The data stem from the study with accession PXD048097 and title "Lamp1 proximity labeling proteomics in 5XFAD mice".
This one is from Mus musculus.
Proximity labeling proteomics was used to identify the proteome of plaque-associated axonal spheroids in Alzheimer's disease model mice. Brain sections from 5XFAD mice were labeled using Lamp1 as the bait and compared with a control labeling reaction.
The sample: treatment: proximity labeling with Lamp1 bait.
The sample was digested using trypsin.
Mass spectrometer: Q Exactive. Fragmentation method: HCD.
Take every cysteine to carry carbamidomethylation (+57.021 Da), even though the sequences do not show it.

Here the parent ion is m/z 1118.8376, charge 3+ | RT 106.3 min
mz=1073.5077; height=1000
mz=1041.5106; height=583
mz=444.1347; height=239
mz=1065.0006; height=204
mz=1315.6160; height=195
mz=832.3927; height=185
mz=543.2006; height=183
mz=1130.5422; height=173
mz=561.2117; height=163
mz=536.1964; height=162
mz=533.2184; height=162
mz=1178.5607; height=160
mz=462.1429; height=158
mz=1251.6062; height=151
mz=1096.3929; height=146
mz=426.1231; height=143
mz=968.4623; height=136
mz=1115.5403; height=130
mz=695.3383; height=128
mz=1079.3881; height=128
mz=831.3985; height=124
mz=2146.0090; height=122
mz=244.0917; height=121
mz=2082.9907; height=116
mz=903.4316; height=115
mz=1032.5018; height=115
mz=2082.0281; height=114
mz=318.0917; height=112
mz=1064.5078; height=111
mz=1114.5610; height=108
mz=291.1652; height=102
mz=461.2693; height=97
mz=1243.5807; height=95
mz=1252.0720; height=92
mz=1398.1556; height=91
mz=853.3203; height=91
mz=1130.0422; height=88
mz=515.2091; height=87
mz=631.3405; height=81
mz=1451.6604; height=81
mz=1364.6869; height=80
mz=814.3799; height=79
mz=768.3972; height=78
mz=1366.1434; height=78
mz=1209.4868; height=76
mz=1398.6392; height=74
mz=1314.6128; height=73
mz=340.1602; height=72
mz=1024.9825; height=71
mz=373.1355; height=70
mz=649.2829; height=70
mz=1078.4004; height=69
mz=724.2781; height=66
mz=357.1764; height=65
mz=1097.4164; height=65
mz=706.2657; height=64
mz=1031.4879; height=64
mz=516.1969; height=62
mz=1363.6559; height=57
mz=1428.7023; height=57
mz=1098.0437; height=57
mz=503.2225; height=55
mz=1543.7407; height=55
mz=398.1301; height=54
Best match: SGN(deam)SDVYENEIPGGQYTNLHFQAHSM(ox)GLGSK - 0.90
Chemical formula: C143H212N40O52S; Calculated mass: 3353.4895 Da; Precursor mass error: +0.4 ppm; Intensity explained: 76%; Backbone bonds with an ion: 16 of 30; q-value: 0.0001
Peaks accounted for:
291.1652  y_3
461.2693  y_5
695.3383  y_7
832.3927  y_8
903.4316  y_9
1031.4879  y_10
1178.5607  y_11
1315.6160  y_12
1428.7023  y_13
1024.9825  y_19++
2146.0090  y_20
1073.5077  y_20++
1130.0422  y_21++
1251.6062  y_23++
462.1429  b_5
561.2117  b_6
724.2781  b_7
853.3203  b_8
1096.3929  b_10
1209.4868  b_11
631.3405  y_7-CH4SO
768.3972  y_8-CH4SO
814.3799  y_8-H2O
1114.5610  y_11-CH4SO
1041.5106  y_20-CH4SO++
1064.5078  y_20-H2O++
1065.0006  y_20-NH3++
1098.0437  y_21-CH4SO++
444.1347  b_5-H2O
543.2006  b_6-H2O
706.2657  b_7-H2O
1078.4004  b_10-H2O
1079.3881  b_10-NH3
533.2184  a_6
244.0917  int. EN
318.0917  int. N(deam)SD
340.1602  int. PGGQ
357.1764  int. NEI
373.1355  int. ENE
503.2225  int. PGGQY
536.1964  int. YENE
1130.5422  y_21++ iso1